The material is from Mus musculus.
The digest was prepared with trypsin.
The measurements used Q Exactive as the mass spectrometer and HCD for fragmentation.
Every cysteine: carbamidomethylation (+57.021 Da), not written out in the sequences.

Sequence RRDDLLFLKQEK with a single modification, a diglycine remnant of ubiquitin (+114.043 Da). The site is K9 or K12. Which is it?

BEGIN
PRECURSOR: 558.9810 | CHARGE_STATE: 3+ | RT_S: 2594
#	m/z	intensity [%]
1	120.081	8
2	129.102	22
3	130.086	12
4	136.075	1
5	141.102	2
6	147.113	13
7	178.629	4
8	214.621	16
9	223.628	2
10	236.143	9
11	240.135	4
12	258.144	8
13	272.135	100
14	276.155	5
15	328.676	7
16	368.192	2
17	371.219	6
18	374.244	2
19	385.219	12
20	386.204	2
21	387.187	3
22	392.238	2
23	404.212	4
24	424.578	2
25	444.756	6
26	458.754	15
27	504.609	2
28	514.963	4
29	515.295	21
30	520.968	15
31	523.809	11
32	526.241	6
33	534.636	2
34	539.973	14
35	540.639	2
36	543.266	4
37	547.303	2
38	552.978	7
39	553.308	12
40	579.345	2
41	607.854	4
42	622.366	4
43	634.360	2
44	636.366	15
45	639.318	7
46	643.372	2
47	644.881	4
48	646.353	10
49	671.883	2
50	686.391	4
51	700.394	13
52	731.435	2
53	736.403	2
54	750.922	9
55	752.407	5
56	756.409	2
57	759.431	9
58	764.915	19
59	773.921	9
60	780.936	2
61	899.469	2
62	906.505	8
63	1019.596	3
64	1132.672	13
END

y1 at 147.113, b9 2+ at 636.366 and b11 2+ at 764.915 will fit K9 but will not fit K12. K9 is the modified position, so the peptide reads RRDDLLFLK(gg)QEK.

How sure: 99%
Marked peaks: 120.081 [F immonium]; 129.102 [y1-H2O]; 130.086 [y1-NH3]; 147.113 [y1]; 214.621 [b3 2+]; 258.144 [y2-H2O]; 272.135 [b4 2+]; 276.155 [y2]; 328.676 [b5 2+]; 371.219 [y5-H2O 2+]; 374.244 [int. LLF]; 385.219 [b6 2+]; 386.204 [y3-H2O]; 387.187 [y3-NH3]; 404.212 [y3]; 444.756 [y6-H2O 2+]; 458.754 [b7 2+]; 515.295 [b8 2+]; 526.241 [b4-NH3]; 543.266 [b4]; 552.978 [parent-H2O 3+]; 553.308 [parent-NH3 3+]; 636.366 [b9 2+]; 639.318 [b5-NH3]; 646.353 [y4]; 700.394 [b10 2+]; 752.407 [b6-NH3]; 756.409 [b11-NH3 2+]; 759.431 [y5]; 764.915 [b11 2+]; 899.469 [b7-NH3]; 906.505 [y6]; 1019.596 [y7]; 1132.672 [y8]